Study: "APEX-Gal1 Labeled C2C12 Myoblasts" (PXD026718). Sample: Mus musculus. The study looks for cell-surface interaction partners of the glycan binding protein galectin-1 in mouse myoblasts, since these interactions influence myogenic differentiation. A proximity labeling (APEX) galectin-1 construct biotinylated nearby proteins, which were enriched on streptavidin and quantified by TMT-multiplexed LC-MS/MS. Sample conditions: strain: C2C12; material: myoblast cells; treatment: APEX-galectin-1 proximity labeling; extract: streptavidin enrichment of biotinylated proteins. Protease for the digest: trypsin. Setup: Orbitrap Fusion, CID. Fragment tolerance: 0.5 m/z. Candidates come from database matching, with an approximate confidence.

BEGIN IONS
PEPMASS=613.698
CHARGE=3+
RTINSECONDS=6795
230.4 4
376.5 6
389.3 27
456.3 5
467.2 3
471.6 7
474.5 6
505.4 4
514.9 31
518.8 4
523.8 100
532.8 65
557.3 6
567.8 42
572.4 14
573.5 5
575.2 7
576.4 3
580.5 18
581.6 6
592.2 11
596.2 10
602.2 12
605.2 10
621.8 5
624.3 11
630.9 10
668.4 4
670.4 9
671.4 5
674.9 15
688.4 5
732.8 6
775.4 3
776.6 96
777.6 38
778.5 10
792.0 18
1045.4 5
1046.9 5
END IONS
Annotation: 776.6 = y5+ | 567.8 = y6++ | 777.6 = y5+ iso1 | 580.5 = y3+ | 792.0 = y10++ | 674.9 = y8++ | 624.3 = y7++ | 376.5 = y1+ | 581.6 = y3+ iso1 | 732.8 = b11++ | 505.4 = y2-H2O+
Best candidate: EQSFTIK[TMT6plex]PVGFK[TMT6plex] (very strong)
PTMs: a TMT 6/10/11-plex tag on K7 and a TMT 6/10/11-plex tag on K12
Molecular formula: C81[13C]8H141N17[15N]2O22
Monoisotopic mass: 1838.0708 Da
Intensity explained: 40%
Bond coverage: 7 of 11
Observed mass: 1838.072 Da
Order not fixed by the main ion series: E1-Q2, S3-F4, P8-V9, G10-F11